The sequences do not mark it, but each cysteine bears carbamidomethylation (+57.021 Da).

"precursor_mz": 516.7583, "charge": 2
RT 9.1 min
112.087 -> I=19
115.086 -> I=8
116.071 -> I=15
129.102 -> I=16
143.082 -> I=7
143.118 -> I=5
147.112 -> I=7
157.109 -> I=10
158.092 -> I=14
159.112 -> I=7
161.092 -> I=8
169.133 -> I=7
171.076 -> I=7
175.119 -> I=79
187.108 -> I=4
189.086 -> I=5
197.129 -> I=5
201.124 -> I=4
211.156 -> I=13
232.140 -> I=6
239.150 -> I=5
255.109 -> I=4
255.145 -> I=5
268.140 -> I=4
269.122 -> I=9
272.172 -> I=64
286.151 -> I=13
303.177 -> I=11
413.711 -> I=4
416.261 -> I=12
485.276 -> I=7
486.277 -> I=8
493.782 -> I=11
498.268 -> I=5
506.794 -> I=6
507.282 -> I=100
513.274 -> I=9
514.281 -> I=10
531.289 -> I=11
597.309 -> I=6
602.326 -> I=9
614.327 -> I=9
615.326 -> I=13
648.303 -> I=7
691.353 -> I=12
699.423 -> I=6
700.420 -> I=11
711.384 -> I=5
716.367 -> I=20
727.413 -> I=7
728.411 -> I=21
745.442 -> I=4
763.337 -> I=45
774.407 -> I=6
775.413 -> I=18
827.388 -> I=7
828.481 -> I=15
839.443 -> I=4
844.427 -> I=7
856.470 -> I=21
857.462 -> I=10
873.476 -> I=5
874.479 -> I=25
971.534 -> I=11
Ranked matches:
1. STQNADLAGR: 99%
Modifications: none
Precursor mass error: +2.4 ppm
Intensity explained: 29%
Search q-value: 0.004
Precursor neutral mass: 1031.502 Da
Residues the ladder does not order: S1-T2
Annotated peaks: 175.119 is y1+, 232.140 is y2+, 303.177 is y3+, 416.261 is y4+, 531.289 is y5+, 602.326 is y6+, 716.367 is y7+, 844.427 is y8+, 189.086 is b2+, 157.109 is y1-H2O+, 158.092 is y1-NH3+, 286.151 is y3-NH3+, 513.274 is y5-H2O+, 413.711 is y8-H2O++, 171.076 is b2-H2O+, 161.092 is a2+, 112.087 is Imm-R-NH3

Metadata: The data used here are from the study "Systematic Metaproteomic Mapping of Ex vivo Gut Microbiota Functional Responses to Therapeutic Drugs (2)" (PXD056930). Conditions of this sample: organism: human gut metagenome; material: feces (ex vivo cultured gut microbiota). Digestion enzyme: trypsin. Fragment spectra were generated by HCD and measured on Orbitrap Exploris 480.